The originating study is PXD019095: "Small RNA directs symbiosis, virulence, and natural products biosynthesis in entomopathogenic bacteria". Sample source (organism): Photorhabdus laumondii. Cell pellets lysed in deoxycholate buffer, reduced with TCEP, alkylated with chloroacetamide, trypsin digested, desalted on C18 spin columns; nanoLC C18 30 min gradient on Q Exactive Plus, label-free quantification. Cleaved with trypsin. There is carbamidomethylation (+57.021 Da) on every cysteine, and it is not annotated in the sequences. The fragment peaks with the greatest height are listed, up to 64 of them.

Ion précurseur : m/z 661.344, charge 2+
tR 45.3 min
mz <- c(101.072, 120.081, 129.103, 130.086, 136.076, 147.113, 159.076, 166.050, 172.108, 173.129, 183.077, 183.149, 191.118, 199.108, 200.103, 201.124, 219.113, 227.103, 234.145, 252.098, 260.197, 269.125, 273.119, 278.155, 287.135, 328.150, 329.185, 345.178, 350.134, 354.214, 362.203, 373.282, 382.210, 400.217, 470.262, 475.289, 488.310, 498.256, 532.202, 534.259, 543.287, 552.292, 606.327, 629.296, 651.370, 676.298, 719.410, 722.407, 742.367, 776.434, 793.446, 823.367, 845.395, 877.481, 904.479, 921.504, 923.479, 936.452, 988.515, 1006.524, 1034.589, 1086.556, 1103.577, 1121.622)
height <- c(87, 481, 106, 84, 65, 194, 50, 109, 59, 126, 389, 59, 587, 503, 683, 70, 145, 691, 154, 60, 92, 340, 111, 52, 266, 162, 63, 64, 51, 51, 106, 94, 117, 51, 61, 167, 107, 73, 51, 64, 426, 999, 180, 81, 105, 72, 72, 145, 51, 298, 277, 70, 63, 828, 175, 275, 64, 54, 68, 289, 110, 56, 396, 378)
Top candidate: AFPETGLMLQSK
Confidence in the match: 99%
Modified residues: none
Formula: C59H96N14O18S
Bond coverage: 10 of 11
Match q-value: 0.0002
Protein match: DUF945 family protein (GPY51_03915, A0A6L9JGS7)
Organism: Photorhabdus laumondii
Residues whose order the peaks leave open: A1-F2
Peak annotations: immonium Q = 101.072; immonium F = 120.081; y1-H2O = 129.103; y1-NH3 = 130.086; y1 = 147.113; internal TG = 159.076; a2 = 191.118; internal PE-CO = 199.108; b2 = 219.113; internal PE = 227.103; y2 = 234.145; internal PET = 328.150; internal LQS = 329.185; y3-NH3 = 345.178; y3 = 362.203; y4 = 475.289; internal PETGL = 498.256; y10-H2O 2+ = 543.287; y10 2+ = 552.292; y5 = 606.327; internal PETGLM = 629.296; y6 = 719.410; y7 = 776.434; y8 = 877.481; y9-H2O = 988.515; y9 = 1006.524; y10-NH3 = 1086.556; y10 = 1103.577